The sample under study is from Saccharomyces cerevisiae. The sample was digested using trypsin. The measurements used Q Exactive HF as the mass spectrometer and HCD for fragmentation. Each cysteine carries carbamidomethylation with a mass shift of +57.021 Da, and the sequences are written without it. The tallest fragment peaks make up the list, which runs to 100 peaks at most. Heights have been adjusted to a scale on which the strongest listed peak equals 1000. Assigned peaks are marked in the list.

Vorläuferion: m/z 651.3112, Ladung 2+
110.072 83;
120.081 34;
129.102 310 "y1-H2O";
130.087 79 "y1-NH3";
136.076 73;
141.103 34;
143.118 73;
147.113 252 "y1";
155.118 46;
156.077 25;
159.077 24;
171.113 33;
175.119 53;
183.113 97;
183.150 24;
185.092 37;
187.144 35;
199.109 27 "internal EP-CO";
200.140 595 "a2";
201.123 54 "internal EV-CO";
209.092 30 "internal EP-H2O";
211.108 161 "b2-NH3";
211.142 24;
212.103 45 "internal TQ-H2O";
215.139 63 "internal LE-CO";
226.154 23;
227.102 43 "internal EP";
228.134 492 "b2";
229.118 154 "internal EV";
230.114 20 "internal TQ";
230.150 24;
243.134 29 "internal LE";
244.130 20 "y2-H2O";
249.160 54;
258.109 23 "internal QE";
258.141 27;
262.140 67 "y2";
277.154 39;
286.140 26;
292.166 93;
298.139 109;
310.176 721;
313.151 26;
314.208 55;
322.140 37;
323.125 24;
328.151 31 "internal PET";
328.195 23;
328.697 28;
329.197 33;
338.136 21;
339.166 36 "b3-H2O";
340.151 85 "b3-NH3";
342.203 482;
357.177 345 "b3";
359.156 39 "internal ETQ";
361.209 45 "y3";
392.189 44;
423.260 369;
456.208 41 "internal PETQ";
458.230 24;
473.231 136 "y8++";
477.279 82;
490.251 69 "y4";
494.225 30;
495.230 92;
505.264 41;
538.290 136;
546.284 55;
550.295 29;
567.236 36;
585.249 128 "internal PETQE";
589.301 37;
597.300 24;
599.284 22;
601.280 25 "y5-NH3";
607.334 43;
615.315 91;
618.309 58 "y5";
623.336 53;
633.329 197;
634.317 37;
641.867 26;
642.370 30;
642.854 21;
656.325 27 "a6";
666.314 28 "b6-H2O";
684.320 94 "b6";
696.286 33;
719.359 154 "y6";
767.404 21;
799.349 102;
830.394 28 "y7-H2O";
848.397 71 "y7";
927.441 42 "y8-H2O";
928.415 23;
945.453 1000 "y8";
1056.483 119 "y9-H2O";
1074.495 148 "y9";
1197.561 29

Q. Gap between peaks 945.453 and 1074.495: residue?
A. The residue matching the gap of 129.042 is glutamate (E), residue mass 129.043.

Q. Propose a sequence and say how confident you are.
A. NLEPETQEVDK
Confidence: 90%

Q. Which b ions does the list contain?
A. b2, b3 and b6.

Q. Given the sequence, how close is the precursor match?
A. The error is -5.2 ppm relative to the theoretical m/z of 651.3146.

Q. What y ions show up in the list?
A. y1, y2, y3, y4, y5, y6, y7, y8 and y9.